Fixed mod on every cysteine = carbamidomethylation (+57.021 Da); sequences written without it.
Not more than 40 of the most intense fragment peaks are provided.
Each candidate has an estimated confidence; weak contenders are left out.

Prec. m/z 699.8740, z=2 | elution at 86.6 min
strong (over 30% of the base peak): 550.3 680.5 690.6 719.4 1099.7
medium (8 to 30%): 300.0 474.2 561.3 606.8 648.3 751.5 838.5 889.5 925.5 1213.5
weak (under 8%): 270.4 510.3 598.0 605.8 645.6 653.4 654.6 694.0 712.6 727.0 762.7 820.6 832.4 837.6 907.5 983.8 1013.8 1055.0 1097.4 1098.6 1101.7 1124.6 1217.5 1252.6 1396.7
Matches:
1. GEIPIGIASSPTEK, probability 99%
Modifications: none | Theoretical neutral mass: 1397.7402 Da | Matched intensity: 83% | Cleavages seen: 9 of 13 | Protein match: Dihydroorotate dehydrogenase B (NAD(+)), electron transfer subunit (pyrK1, A0A975GSU8) | Order taken from the database: G1-E2, P4-I5, P11-E13
Labelled peaks: 474.2 = y4, 561.3 = y5, 648.3 = y6, 719.4 = y7, 832.4 = y8, 889.5 = y9, 1099.7 = y11, 550.3 = y11 2+, 606.8 = y12 2+, 300.0 = b3, 510.3 = b5, 680.5 = b7, 751.5 = b8, 838.5 = b9, 925.5 = b10, 1252.6 = b13, 598.0 = y12-H2O 2+, 820.6 = b9-H2O, 907.5 = b10-H2O, 690.6 = prec-H2O 2+

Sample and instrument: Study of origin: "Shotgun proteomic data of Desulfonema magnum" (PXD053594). The biological source of the sample is Desulfonema magnum str. Montpellier. Sample details: material: cells; medium: benzoate; extract: whole-cell lysate, in-solution tryptic digest (shotgun). Peptides were generated by digestion with trypsin. Spectra from Bruker Daltonics amaZon series. Fragment masses are of low resolution, good to about 0.5 m/z.